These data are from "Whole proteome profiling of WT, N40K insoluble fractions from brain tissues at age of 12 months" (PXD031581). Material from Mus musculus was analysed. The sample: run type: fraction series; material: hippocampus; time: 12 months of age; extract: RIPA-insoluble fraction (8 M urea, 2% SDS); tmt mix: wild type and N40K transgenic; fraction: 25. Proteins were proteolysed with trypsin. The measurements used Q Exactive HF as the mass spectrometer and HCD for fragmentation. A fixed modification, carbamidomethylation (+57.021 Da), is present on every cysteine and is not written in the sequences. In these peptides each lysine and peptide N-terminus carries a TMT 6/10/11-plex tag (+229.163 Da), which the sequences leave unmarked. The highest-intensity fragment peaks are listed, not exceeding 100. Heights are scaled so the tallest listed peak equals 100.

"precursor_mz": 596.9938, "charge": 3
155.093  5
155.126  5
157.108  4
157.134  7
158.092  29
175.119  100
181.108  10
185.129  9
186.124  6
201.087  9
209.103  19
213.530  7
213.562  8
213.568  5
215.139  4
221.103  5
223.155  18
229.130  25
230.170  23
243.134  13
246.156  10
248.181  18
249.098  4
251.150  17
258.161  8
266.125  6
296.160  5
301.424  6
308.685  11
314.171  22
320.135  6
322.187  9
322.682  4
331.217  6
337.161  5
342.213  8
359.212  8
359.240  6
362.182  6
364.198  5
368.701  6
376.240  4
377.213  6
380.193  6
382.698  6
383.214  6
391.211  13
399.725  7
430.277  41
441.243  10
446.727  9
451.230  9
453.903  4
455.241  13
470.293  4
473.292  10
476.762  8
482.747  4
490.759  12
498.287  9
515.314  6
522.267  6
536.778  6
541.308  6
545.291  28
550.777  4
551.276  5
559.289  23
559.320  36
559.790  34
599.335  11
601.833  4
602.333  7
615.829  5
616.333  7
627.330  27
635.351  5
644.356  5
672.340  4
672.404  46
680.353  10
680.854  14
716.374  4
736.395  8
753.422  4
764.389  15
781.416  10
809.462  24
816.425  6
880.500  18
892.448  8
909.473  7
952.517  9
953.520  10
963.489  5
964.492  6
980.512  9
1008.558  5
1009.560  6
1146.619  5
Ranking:
#1 EREHQAHLEALAR (0.99)
Mods: only the fixed ones
Monoisotopic mass: 1787.9594 Da
Share of listed intensity explained: 74%
Backbone bonds with an ion: 12 of 12
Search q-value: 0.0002
From protein: Coiled-coil domain-containing protein 177 (Ccdc177, Q3UHB8)
Protein positions: 577-589
Taxon: Mus musculus
Measured neutral mass: 1787.960 Da
Order not fixed by the main ion series: none
Marked peaks:
175.119,y1
672.404,y6
430.277,y4
559.320,y5
158.092,y1-NH3
627.330,b3-NH3
229.130,y2-NH3
809.462,y7
559.289,b7^2+
230.170,tag ion
314.171,b3-NH3^2+
209.103,AH internal
223.155,HL-CO internal
880.500,y8
251.150,HL internal
764.389,b4-NH3
680.854,b9^2+ isotope
455.241,b5^2+
243.134,LE internal
391.211,b4^2+
490.759,b6^2+
181.108,AH-CO internal
953.520,a6 isotope
246.156,y2
680.353,b9^2+
781.416,b4
322.187,AHL internal
201.087,EA internal
952.517,a6
980.512,b6
185.129,AL internal
451.230,AHLE internal
498.287,b2-NH3
446.727,b5-NH3^2+
342.213,y3-NH3
359.212,b1
258.161,b2^2+
892.448,b5-NH3
909.473,b5
157.134,AL-CO internal
616.333,b8^2+ isotope
359.240,y3
362.182,HLE-H2O internal
331.217,a1
266.125,HQ internal
541.308,y5-H2O
380.193,HLE internal
382.698,b4-NH3^2+
1009.560,y9 isotope
515.314,b2
964.492,b6-NH3 isotope
1008.558,y9
644.356,b3
337.161,HQA internal
615.829,b8^2+
551.276,b7-NH3^2+ isotope
963.489,b6-NH3
157.108,y1-H2O
753.422,a4
215.139,LE-CO internal
322.682,b3^2+
550.777,b7-NH3^2+